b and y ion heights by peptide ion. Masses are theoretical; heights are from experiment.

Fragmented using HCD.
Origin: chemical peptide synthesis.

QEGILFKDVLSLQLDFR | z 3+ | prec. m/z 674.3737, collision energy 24
    [175.119] 8 (y1+)
    [258.108] 23 (b2+)
    [315.130] 5 (b3+)
    [322.187] 59 (y2+)
    [339.682] 13 (y5++)
    [396.224] 16 (y6++)
    [428.214] 14 (b4+)
    [437.214] 36 (y3+)
    [439.740] 9 (y7++)
    [466.248] 6 (b8++)
    [496.282] 5 (y8++)
    [515.782] 8 (b9++)
    [541.298] 8 (b5+)
    [550.298] 74 (y4+)
    [572.324] 5 (b10++)
    [615.840] 6 (b11++)
    [667.377] 12 (y11++)
    [672.382] 8 (b12++)
    [678.357] 100 (y5+)
    [688.366] 8 (b6+)
    [736.411] 11 (b13++)
    [740.912] 20 (y12++)
    [791.441] 30 (y6+)
    [797.454] 27 (y13++)
    [850.467] 10 (b15++)
    [853.996] 5 (y14++)
    [878.473] 84 (y7+)
    [882.506] 56 (y15++)
    [931.488] 5 (b8+)
    [947.028] 6 (y16++)
    [991.557] 20 (y8+)
    [1030.557] 8 (b9+)
    [1143.641] 6 (b10+)
    [1205.652] 4 (y10+)
    [1230.673] 3 (b11+)

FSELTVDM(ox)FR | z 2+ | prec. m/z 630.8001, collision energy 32
    [175.119] 8 (y1+)
    [235.108] 28 (b2+)
    [322.187] 7 (y2+)
    [342.163] 2 (y5++)
    [364.150] 30 (b3+)
    [392.687] 1 (y6++)
    [449.229] 6 (y7++)
    [469.223] 18 (y3+)
    [477.234] 5 (b4+)
    [578.282] 2 (b5+)
    [584.250] 45 (y4+)
    [683.318] 47 (y5+)
    [784.366] 100 (y6+)
    [897.450] 40 (y7+)
    [1026.492] 23 (y8+)
    [1113.525] 16 (y9+)

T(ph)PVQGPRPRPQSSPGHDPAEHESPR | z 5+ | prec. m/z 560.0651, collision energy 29
    [175.119] 2 (y1+)
    [272.172] 3 (y2+)
    [313.156] 8 (y5++)
    [359.204] 7 (y3+)
    [377.678] 5 (y6++)
    [392.179] 3 (y10+++)
    [413.196] 4 (y7++)
    [443.537] 2 (y12+++)
    [461.723] 100 (y8++)
    [488.246] 11 (y4+)
    [519.236] 9 (y9++)
    [587.765] 2 (y10++)
    [616.276] 2 (y11++)
    [625.305] 12 (y5+)
    [664.803] 4 (y12++)
    [754.348] 9 (y6+)
    [825.385] 3 (y7+)
    [864.390] 1 (y16++)
    [922.438] 13 (y8+)
    [1037.465] 2 (y9+)